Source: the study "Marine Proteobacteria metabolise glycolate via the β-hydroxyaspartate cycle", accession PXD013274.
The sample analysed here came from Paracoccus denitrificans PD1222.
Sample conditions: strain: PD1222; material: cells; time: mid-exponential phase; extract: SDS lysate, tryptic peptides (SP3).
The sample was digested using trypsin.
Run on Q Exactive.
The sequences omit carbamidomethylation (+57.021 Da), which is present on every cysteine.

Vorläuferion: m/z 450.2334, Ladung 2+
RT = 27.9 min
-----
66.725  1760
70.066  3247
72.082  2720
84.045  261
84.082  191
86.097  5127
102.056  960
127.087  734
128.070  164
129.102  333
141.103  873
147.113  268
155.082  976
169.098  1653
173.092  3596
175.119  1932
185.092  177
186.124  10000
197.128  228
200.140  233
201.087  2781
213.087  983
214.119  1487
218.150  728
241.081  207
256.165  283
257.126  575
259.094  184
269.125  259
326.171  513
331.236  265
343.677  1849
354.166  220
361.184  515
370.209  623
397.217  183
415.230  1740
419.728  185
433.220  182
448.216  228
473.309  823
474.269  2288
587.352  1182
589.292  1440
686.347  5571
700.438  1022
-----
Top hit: NVPDLADR
Conf.: 99%
Alternatives: -
Molecular formula: C37H62N12O14; Monoisotopic mass: 898.4508 Da; Intensity explained: 62%; Bond coverage: 5 of 7; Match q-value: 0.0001; Taxon: Paracoccus denitrificans
Labelled peaks: 70.066 P immonium, 72.082 V immonium, 86.097 L/I immonium, 175.119 y1, 185.092 int PD-CO, 186.124 a2, 197.128 int VP, 213.087 int PD, 214.119 b2, 326.171 int PDL, 343.677 y6^2+, 361.184 y3, 474.269 y4, 589.292 y5, 686.347 y6
Apparently also in the isolation window: AEINAALAK (2+), giving 147.113 y1, 201.087 b2, 218.150 y2, 331.236 y3, 473.309 y5, 587.352 y6, 700.438 y7